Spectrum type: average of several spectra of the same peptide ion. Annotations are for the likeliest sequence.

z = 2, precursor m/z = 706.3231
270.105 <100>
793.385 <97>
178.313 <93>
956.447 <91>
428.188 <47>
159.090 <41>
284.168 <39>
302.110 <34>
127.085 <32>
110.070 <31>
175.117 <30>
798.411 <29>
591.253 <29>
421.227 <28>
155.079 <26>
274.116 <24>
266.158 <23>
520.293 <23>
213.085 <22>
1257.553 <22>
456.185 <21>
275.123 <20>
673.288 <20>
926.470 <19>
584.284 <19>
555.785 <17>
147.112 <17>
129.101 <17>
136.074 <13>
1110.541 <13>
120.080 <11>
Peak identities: 147.112 (y1), 284.168 (y2), 421.227 (y3), 520.293 (y4), 793.385 (y7), 956.447 (y8), 1257.553 (y10), 155.079 (b2), 270.105 (b3), 456.185 (b4), 129.101 (y1-H2O), 266.158 (y2-H2O), 127.085 (a2), 428.188 (a4), 213.085 (PD internal), 274.116 (DW-CO internal), 275.123 (HH internal), 302.110 (DW internal), 110.070 (imm H), 136.074 (imm Y), 159.090 (imm W)
Interpretation: GPDWYGTDVHHK [99%]
Modifications: none; From protein: Glyoxylate/hydroxypyruvate reductase B (ghrB, P37666); Position in protein: 135-146

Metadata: The sample under study is from Escherichia coli. The technique used to fragment the peptides was HCD.